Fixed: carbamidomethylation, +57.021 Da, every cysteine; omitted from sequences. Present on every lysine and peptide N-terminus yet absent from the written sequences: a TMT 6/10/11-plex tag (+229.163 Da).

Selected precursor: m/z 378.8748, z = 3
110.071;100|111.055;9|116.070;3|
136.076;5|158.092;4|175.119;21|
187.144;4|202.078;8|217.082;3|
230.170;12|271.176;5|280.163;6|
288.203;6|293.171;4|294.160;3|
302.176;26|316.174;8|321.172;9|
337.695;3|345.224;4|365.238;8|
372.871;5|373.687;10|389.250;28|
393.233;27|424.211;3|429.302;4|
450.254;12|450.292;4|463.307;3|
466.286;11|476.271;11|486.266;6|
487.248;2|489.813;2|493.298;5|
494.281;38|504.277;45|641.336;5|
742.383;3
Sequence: YTHDTIR - 0.99
Modifications: only the fixed ones
Elemental formula: C47[13C]4H80N13[15N]O15
Monoisotopic mass: 1133.6032 Da
Share of listed intensity explained: 79%
Bond coverage: 6 of 6
Precursor neutral mass: 1133.603 Da
Order taken from the database: none
Interpreted peaks:
110.071;100 [immonium H]|111.055;9 [?]|116.070;3 [?]|
136.076;5 [immonium Y]|158.092;4 [y1-NH3]|175.119;21 [y1]|
187.144;4 [?]|202.078;8 [?]|217.082;3 [DT internal]|
230.170;12 [whole tag]|271.176;5 [y2-NH3]|280.163;6 [?]|
288.203;6 [y2]|293.171;4 [?]|294.160;3 [?]|
302.176;26 [?]|316.174;8 [b3++]|321.172;9 [y5++]|
337.695;3 [?]|345.224;4 [?]|365.238;8 [a1]|
372.871;5 [p-H2O+++]|373.687;10 [b4++]|389.250;28 [y3]|
393.233;27 [b1]|424.211;3 [b5++]|429.302;4 [?]|
450.254;12 [?]|450.292;4 [?]|463.307;3 [?]|
466.286;11 [a2]|476.271;11 [b2-H2O]|486.266;6 [y4-H2O]|
487.248;2 [y4-NH3]|489.813;2 [?]|493.298;5 [?]|
494.281;38 [b2]|504.277;45 [y4]|641.336;5 [y5]|
742.383;3 [y6]

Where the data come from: The material is from Chryseobacterium sp. P567. Conditions of this sample: strain: WX1; material: cells; time: 24 h; medium: doxycycline degradation medium. Digest: trypsin. Note that the data were acquired on Orbitrap Exploris 480 with HCD fragmentation.